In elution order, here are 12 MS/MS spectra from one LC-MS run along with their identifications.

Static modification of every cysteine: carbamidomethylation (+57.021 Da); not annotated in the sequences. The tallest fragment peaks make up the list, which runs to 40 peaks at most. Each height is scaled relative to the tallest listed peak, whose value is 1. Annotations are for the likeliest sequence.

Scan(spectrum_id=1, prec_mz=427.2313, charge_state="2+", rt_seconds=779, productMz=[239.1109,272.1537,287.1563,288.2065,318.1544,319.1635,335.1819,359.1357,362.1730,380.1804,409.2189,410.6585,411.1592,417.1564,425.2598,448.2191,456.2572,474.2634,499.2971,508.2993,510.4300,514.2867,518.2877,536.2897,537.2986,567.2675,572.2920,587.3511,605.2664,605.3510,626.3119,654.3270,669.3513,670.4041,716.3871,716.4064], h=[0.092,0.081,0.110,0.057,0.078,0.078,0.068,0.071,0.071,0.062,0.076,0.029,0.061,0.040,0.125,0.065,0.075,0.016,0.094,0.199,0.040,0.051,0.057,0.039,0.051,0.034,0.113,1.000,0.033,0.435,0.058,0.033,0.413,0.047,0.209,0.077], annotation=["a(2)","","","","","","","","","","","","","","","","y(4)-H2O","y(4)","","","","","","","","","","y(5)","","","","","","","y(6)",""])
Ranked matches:
1) HELLGER - 90%
Mass error: +3.1 ppm | Bonds covered: 3 of 6

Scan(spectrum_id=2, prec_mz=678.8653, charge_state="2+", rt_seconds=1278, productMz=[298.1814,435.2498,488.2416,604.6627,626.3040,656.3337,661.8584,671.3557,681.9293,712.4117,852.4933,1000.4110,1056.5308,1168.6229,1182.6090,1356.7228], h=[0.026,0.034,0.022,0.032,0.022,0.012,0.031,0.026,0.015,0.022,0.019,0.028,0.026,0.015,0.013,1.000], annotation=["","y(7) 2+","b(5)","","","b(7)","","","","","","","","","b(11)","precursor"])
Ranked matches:
1) TALSDPAIRQER - 90%
Mass error: +0.2 ppm | Bonds covered: 3 of 11

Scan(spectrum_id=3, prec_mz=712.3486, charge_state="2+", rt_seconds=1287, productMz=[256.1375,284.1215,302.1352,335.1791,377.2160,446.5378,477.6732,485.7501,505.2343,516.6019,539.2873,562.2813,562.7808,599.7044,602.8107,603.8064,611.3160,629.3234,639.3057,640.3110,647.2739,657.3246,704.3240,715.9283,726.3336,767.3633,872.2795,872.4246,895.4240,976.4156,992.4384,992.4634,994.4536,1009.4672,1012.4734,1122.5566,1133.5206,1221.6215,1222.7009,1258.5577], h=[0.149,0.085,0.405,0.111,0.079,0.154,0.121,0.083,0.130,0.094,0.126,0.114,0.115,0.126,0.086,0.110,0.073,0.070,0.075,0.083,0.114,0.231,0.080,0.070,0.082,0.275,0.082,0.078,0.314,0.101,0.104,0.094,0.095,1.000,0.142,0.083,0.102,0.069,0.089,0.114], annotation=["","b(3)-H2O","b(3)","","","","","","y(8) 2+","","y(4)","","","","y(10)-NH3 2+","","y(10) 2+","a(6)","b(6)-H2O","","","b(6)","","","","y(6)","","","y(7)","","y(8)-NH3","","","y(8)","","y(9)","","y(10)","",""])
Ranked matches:
1) DSVINQNNYTQK - 99%
Mass error: +6.1 ppm | Bonds covered: 6 of 11

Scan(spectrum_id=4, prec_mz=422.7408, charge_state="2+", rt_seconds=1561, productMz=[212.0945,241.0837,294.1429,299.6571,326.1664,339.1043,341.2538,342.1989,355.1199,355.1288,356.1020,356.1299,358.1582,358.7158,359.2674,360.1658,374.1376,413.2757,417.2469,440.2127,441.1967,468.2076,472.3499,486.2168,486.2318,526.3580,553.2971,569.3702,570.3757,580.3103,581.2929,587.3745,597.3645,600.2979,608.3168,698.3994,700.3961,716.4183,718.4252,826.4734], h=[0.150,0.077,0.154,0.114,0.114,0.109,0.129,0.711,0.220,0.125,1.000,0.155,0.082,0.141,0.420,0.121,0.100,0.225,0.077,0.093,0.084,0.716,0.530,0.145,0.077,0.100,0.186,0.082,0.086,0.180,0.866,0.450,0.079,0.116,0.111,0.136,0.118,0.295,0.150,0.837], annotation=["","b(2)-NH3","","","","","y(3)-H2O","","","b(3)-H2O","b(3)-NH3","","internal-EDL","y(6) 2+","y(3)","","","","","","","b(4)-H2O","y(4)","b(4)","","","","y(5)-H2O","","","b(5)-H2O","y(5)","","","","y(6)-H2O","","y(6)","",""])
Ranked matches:
1) QEDLIVK - 99%
Mass error: -3.7 ppm | Bonds covered: 4 of 6

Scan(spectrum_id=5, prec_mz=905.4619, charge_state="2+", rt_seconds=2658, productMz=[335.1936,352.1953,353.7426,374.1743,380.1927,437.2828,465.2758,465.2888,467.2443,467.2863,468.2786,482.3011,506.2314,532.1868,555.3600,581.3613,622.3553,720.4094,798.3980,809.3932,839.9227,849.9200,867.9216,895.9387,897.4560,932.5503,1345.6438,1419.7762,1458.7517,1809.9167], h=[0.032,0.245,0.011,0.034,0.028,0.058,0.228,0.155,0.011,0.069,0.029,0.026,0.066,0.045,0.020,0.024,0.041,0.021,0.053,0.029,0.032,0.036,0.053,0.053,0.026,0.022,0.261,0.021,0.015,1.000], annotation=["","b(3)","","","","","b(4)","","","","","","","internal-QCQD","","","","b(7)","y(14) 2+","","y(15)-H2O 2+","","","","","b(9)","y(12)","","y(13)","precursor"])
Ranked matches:
1) LTHIPTGLVAQCQDEK - 90%
Mass error: +0.1 ppm | Bonds covered: 5 of 15

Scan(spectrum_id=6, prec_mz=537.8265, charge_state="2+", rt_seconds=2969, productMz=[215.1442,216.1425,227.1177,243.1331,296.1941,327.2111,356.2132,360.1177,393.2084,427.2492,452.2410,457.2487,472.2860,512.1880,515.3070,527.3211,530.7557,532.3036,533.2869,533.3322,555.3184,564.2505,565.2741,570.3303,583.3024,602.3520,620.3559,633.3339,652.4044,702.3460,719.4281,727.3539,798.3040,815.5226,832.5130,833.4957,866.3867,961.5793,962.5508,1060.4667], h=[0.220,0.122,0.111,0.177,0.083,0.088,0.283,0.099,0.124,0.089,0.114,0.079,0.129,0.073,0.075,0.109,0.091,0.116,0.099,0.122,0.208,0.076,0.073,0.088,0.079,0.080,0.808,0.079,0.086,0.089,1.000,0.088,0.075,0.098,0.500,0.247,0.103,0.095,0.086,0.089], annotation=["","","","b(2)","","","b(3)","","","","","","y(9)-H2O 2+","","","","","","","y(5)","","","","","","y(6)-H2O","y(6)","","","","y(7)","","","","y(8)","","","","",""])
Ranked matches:
1) IEIVSTATIK - 90%
Mass error: +4.9 ppm | Bonds covered: 4 of 9

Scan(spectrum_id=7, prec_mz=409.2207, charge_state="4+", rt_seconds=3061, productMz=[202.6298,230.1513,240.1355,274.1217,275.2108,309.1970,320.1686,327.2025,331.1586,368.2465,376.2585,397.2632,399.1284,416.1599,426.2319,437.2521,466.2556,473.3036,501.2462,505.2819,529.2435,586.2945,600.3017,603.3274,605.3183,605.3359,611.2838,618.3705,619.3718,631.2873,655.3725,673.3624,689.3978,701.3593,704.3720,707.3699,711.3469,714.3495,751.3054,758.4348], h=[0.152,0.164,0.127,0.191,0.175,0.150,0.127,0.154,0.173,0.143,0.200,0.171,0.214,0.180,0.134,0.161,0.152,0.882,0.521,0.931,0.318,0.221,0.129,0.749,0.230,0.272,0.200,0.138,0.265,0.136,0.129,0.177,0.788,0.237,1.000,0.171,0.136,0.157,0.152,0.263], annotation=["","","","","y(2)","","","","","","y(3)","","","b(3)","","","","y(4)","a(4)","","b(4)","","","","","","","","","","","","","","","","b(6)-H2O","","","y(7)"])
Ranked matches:
1) YDHLVTFDGLPTKK - 90%
Mass error: +1.5 ppm | Bonds covered: 6 of 13

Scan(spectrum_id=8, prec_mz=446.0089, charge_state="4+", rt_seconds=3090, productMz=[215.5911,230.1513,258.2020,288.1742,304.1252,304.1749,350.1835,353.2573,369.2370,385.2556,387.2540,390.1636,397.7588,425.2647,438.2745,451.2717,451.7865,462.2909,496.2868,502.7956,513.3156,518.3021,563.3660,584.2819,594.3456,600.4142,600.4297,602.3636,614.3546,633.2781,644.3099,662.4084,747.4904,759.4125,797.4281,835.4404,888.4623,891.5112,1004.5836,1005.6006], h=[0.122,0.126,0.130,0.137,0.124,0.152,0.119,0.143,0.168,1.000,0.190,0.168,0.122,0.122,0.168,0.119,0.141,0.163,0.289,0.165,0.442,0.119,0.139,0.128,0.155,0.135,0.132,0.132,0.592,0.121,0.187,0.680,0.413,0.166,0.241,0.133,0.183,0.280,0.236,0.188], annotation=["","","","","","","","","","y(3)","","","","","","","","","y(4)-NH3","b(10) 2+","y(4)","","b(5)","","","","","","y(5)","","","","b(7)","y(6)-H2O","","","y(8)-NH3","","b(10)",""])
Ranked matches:
1) KHALLLAEAGYTQPIR - 90%
Mass error: +3.9 ppm | Bonds covered: 6 of 15

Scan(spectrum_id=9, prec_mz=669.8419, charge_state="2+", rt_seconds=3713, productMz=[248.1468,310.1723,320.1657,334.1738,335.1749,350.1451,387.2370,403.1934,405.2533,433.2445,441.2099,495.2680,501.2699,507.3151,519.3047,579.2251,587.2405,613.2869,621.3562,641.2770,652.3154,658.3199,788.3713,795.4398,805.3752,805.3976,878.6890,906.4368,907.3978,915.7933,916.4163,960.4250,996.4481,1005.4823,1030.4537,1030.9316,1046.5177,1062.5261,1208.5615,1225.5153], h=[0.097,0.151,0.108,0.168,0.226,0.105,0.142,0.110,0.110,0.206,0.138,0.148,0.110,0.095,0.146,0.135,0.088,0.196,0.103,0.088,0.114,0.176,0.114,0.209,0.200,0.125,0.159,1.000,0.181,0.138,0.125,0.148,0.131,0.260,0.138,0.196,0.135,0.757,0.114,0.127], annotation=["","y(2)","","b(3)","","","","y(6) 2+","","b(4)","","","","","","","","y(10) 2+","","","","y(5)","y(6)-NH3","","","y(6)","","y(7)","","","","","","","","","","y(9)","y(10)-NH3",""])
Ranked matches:
1) IYGVTFGYQYK - 99%
Mass error: +2.7 ppm | Bonds covered: 7 of 10

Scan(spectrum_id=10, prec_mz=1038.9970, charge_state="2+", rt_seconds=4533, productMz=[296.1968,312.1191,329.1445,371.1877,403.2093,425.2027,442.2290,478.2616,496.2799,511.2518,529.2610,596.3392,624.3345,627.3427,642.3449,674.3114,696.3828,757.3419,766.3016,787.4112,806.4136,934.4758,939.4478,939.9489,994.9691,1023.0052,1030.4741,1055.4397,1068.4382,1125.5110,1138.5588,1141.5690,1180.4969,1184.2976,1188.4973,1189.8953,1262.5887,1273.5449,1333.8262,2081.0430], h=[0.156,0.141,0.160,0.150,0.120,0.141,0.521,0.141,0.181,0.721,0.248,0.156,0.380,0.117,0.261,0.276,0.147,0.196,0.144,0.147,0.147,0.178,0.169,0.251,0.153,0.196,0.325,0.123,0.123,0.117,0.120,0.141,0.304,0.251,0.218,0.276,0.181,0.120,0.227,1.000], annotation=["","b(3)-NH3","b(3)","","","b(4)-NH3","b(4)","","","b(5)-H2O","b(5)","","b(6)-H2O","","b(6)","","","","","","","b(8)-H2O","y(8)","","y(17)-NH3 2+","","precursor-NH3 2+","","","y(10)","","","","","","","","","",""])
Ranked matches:
1) AQEISIYFGEFSDNDITK - 90%
Mass error: +5.1 ppm | Bonds covered: 6 of 17

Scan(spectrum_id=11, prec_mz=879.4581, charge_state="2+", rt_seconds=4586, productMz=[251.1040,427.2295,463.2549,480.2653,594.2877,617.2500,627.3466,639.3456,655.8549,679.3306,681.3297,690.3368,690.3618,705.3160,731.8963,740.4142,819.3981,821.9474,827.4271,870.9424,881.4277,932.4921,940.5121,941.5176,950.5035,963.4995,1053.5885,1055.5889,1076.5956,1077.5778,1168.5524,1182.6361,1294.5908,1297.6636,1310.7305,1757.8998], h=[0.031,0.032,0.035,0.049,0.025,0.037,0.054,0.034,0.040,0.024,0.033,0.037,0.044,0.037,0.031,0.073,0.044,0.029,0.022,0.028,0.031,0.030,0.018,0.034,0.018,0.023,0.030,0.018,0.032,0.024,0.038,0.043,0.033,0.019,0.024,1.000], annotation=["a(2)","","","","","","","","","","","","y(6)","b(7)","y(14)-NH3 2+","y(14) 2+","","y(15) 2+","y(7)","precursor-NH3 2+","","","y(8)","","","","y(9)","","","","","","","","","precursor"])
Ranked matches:
1) DYGIGAQILHDIDISK - 90%
Mass error: +1.2 ppm | Bonds covered: 6 of 15

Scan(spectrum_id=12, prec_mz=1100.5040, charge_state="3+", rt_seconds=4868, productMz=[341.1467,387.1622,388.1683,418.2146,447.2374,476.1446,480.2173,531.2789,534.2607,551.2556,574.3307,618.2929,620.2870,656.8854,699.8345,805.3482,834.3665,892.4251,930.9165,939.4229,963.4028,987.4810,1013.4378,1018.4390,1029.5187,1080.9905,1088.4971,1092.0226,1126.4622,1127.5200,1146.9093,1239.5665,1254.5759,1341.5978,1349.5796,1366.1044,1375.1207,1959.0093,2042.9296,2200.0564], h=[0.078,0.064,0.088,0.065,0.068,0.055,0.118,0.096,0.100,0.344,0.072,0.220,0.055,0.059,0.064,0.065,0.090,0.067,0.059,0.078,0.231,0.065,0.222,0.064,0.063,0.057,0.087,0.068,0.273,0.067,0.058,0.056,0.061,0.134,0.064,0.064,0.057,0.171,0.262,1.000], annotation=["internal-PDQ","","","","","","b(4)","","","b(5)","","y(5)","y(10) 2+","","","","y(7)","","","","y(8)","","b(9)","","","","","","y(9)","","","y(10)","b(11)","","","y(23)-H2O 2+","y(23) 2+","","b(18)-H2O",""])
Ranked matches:
1) GFQFAPDSYLQNELESSFIYEDTPDQMK - 90%
Mass error: +7.6 ppm | Bonds covered: 9 of 27

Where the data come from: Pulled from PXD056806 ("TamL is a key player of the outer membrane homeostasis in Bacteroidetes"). Material from Flavobacterium johnsoniae was analysed. Sample details: medium: CYE medium. Proteins were digested with trypsin. Acquisition was done on timsTOF Pro.